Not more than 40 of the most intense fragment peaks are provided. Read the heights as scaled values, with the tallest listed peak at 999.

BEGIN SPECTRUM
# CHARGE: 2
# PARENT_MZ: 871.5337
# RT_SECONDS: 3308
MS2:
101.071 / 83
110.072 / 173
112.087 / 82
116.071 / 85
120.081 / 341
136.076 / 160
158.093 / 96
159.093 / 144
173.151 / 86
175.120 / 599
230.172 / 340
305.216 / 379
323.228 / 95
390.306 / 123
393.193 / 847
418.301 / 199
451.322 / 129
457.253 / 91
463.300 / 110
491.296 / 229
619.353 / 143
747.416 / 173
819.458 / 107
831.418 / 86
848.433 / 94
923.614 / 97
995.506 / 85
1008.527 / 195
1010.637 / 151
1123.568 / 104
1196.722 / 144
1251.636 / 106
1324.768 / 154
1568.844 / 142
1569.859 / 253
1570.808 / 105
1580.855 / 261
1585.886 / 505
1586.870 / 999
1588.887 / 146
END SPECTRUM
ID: [+304.2071]-LQGESPLLQALIR - 90%
Modifications: a TMTpro tag on the N-terminus | Formula: C72[13C]7H137N19[15N]2O22 | Monoisotopic mass: 1741.0423 Da | Matched intensity: 25% | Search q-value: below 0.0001 | Observed mass: 1741.053 Da
Annotation: {"y1": 175.120, "y8": 923.614, "y9": 1010.637, "y12": 1324.768, "b1": 418.301, "b5": 819.458, "y1-17": 158.093, "a1": 390.306, "imm Q": 101.071, "imm R-17": 112.087, "tag ion": 305.216}

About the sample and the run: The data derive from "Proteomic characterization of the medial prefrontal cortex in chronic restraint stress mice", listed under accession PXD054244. Taxonomy: Mus musculus. The sample: material: medial prefrontal cortex. Proteins were proteolysed with trypsin. Acquisition instrument: Orbitrap Fusion Lumos.